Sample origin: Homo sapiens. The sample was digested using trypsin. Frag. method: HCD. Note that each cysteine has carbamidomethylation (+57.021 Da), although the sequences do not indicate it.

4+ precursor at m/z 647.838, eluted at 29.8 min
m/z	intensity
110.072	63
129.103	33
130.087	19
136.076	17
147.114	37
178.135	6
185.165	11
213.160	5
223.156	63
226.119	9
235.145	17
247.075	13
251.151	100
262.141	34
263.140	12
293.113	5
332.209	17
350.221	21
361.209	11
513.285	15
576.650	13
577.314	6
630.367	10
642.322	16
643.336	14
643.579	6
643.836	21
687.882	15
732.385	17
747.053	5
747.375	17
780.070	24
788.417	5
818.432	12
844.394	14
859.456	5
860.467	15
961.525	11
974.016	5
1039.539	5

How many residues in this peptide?
22 residues in total.

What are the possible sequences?
HLVYESDQNKDGKLTKEEIVDK
Confidence: high, 99%

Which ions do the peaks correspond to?
- y1 +K, 147.114
- y2 +D, 262.141
- y3 +V, 361.209
- y6 +EEI, 732.385
- y7 +K, 860.467
- y8 +T, 961.525
- y11++ +GKL, 630.367
- y12++ +D, 687.882
- y17++, 974.016
- y19+++ +YE, 747.053
- y20+++ +V, 780.070
- b2 +HL, 251.151
- b3 +V, 350.221
- b4 +Y, 513.285
- b5 +E, 642.322
- b7 +SD, 844.394
- y1-H2O, 129.103
- y1-NH3, 130.087
- b3-H2O, 332.209
- a2, 223.156
- p-H2O++++, 643.336
- p-NH3++++, 643.579
- int(LV-CO), 185.165
- int(LV), 213.160
- int(VY-CO), 235.145
- int(VY), 263.140
- int(YE), 293.113
- Imm-H, 110.072
- Imm-Y, 136.076

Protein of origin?
Calumenin (CALU, O43852), residues 272 to 293.

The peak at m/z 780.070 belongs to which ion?
That's y20+++ at m/z 780.070, in other words the last 20 residues (VYESDQNKDGKLTKEEIVDK), charge 3+.

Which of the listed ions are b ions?
b2, b3, b4, b5 and b7.

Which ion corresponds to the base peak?
The m/z 251.151 peak is b2, meaning the first 2 residues (HL), charge 1+.